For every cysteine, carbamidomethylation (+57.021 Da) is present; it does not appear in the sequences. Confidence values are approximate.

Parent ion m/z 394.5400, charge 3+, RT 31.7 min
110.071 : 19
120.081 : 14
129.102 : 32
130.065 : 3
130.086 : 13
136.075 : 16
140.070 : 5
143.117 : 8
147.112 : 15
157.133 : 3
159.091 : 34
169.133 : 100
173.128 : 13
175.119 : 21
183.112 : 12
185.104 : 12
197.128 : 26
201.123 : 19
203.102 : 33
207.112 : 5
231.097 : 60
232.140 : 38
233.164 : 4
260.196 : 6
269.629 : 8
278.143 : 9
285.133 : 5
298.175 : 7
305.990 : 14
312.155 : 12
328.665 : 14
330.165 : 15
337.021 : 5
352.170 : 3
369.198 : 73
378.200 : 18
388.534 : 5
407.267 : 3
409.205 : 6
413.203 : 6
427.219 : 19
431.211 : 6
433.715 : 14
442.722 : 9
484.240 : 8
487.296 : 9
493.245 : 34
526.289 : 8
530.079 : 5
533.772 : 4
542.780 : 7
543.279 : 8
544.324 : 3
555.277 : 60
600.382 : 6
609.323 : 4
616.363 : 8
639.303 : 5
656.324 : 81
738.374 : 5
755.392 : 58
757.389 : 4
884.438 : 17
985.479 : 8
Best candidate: PVTQ(+0.98)VTWHGR, probability 99%
Modified residues: deamidation on Q4 | Monoisotopic mass: 1180.5989 Da | Error: -0.6 ppm | Bond coverage: 9 of 9 | Protein: Ribosome biogenesis protein BOP1 (BOP1, Q14137) | Location: 536-545 | Species: Homo sapiens | Observed mass: 1180.598 Da | Order not fixed by the main ion series: none
Explained peaks: a2 169.133; y5 656.324; y3 369.198; y4 555.277; TQ(+0.98) internal 231.097; y6 755.392; y2 232.140; y8^2 493.245; immonium W 159.091; TQ(+0.98)-CO internal 203.102; b2 197.128; y1 175.119; VT internal 201.123; b4 427.219; immonium H 110.071; y6^2 378.200; y7 884.438; VTQ(+0.98) internal 330.165; y5^2 328.665; y7-H2O^2 433.715; VT-CO internal 173.128; y3^2 185.104; VTQ(+0.98)-H2O internal 312.155; VT-H2O internal 183.112; y4^2 278.143; y7^2 442.722; y4-NH3^2 269.629; y9^2+i 543.279; b5 526.289; y8-H2O^2 484.240; y8 985.479; y9^2 542.780; b3 298.175; TQ(+0.98)VT internal 431.211; b4-H2O 409.205; y5-NH3 639.303; y6-NH3 738.374; precursor-H2O^3 388.534; b6-H2O 609.323; y9-H2O^2 533.772; y3-NH3 352.170

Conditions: The sample analysed here came from Homo sapiens. Digestion of the proteins employed trypsin. For these spectra the fragmentation method was HCD.